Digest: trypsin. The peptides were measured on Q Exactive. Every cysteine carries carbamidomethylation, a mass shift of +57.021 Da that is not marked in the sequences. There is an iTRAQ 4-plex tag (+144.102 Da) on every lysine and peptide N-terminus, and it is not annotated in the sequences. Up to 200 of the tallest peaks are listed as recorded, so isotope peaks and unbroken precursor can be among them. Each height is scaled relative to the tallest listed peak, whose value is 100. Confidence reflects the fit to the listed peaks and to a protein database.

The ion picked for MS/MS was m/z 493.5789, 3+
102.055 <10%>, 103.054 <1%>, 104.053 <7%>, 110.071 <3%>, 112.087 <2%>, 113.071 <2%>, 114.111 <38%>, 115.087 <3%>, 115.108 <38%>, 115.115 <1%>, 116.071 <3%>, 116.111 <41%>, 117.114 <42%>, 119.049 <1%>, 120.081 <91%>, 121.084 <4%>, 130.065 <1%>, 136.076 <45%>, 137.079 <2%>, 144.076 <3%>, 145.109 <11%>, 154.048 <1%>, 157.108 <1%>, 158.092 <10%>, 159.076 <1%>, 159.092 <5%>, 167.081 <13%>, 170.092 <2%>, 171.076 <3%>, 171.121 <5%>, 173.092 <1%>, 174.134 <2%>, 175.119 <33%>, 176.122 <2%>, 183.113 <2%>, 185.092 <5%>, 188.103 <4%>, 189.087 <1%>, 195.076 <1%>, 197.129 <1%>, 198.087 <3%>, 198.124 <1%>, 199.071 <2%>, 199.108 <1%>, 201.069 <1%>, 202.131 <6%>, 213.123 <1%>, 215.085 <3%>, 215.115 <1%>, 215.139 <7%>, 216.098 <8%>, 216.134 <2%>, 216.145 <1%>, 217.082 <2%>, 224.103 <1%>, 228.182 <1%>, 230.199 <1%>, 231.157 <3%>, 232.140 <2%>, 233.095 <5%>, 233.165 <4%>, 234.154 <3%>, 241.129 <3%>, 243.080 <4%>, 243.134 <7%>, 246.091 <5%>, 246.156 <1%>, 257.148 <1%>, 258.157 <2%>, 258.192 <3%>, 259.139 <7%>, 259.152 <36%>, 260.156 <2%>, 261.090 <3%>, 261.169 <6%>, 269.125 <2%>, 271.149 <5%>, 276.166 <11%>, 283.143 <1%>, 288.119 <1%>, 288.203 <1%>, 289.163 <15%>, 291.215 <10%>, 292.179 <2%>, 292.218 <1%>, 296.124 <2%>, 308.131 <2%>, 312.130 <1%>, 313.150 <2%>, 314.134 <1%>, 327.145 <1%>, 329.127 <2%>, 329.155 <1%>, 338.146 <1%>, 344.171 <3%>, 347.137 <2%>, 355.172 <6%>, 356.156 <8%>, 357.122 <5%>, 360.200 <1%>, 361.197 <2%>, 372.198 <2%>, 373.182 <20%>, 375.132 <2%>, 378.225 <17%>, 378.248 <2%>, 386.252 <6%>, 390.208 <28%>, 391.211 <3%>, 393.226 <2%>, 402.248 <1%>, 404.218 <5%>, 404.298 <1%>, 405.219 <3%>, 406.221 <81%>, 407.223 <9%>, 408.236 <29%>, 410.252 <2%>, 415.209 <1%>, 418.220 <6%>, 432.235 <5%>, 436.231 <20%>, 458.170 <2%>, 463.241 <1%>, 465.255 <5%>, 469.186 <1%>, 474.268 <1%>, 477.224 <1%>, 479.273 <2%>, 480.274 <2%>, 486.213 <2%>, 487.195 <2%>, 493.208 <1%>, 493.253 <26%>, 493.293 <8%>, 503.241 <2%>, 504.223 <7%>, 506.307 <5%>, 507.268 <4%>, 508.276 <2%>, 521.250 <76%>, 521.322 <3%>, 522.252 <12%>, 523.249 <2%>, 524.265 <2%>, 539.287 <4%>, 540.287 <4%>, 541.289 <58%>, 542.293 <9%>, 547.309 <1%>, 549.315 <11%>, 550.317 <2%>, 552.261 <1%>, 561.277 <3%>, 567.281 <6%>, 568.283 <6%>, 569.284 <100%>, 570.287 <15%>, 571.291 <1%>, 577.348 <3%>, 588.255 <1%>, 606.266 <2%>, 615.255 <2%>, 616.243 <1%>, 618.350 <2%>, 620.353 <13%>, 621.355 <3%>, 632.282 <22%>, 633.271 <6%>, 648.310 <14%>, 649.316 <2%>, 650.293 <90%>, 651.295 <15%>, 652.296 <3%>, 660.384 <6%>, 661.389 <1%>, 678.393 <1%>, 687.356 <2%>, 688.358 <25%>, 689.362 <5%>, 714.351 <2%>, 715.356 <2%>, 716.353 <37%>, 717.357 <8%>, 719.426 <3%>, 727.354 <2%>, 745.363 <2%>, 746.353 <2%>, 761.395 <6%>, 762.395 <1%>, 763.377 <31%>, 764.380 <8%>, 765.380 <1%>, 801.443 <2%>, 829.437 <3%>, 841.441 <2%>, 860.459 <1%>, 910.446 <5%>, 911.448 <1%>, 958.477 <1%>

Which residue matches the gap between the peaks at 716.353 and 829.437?
Here the gap is 113.084, a match for leucine or isoleucine (L/I) with its residue mass of 113.084.

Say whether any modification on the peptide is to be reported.
No, there is none to report.

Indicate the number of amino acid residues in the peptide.
It has 10 residues.

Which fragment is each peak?
102.055 imm(E), 104.053 imm(M), 112.087 imm(R-NH3), 114.111 tag reporter, 115.108 tag reporter, 115.115 tag reporter, 116.111 tag reporter, 117.114 tag reporter, 120.081 imm(F), 121.084 imm(F) 13C, 136.076 imm(Y), 137.079 imm(Y) 13C, 145.109 tag ion, 157.108 y1-H2O, 158.092 y1-NH3, 175.119 y1, 176.122 y1 13C, 188.103 int(NT-CO), 198.087 int(NT-H2O), 215.139 int(LE-CO), 216.098 int(NT), 216.145 int(LE-CO) 13C, 231.157 a1, 233.095 int(EM-CO), 243.080 int(EM-H2O), 243.134 int(LE), 246.091 int(MN), 258.157 y2-H2O, 259.139 y2-NH3, 259.152 b1, 260.156 b1 13C, 261.090 int(EM), 276.166 y2, 329.127 int(MNT-H2O), 347.137 int(MNT), 357.122 int(EMN-H2O), 372.198 y3-H2O, 373.182 y3-NH3, 375.132 int(EMN), 378.225 a2, 390.208 y3, 391.211 y3 13C, 406.221 b2, 407.223 b2 13C, 503.241 y4-H2O, 504.223 y4-NH3, 521.250 y4, 522.252 y4 13C, 541.289 a3, 542.293 a3 13C, 552.261 b3-NH3, 569.284 b3, 570.287 b3 13C, 571.291 int(FYFL), 632.282 y5-H2O, 633.271 y5-NH3, 650.293 y5, 651.295 y5 13C, 652.296 y5 13C2, 688.358 a4, 689.362 a4 13C, 716.353 b4, 717.357 b4 13C, 745.363 y6-H2O, 746.353 y6-NH3, 763.377 y6, 764.380 y6 13C, 765.380 y6 13C2, 801.443 a5, 829.437 b5, 910.446 y7, 911.448 y7 13C, 958.477 b6

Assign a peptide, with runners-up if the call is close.
  NFYFLEMNTR (prob. 99%)

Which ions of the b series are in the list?
b1, b2, b3, b4, b5 and b6.

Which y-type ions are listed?
y1, y2, y3, y4, y5, y6 and y7.

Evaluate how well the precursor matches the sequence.
Calculated m/z 493.5788 implies an error of +0.2 ppm.